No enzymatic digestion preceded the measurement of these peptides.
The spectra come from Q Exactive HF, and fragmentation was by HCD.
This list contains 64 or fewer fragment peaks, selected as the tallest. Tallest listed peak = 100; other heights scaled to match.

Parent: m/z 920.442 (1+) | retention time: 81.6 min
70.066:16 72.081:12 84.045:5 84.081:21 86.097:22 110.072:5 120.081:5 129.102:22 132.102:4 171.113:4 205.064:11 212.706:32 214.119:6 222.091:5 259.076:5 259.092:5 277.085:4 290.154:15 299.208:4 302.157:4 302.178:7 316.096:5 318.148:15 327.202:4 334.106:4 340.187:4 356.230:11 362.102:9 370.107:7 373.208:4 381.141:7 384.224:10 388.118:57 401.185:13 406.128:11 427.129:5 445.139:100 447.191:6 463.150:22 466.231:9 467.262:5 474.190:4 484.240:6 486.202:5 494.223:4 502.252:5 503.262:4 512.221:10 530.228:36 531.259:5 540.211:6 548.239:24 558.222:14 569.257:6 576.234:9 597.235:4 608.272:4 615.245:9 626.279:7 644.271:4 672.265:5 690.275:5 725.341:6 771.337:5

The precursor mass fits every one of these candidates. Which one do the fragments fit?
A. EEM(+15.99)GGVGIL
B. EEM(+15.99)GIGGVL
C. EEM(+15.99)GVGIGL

Selected: B, EEM(+15.99)GIGGVL. b and y ions with a match: 4 for A, 6 for B and 4 for C.

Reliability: 99%
Matched peaks:
m/z 72.081: imm. V
m/z 84.045: imm. E-H2O
m/z 86.097: imm. L/I
m/z 132.102: y1
m/z 214.119: internal-GGV
m/z 259.092: b2
m/z 316.096: internal-EM(+15.99)G-H2O
m/z 318.148: internal-M(+15.99)GI
m/z 327.202: y4-H2O
m/z 334.106: internal-EM(+15.99)G
m/z 406.128: b3
m/z 445.139: b4-H2O
m/z 447.191: internal-EM(+15.99)GI
m/z 463.150: b4
m/z 548.239: a5
m/z 558.222: b5-H2O
m/z 569.257: b6-CH4SO
m/z 576.234: b5
m/z 615.245: b6-H2O
m/z 626.279: b7-CH4SO
m/z 672.265: b7-H2O
m/z 690.275: b7
m/z 771.337: b8-H2O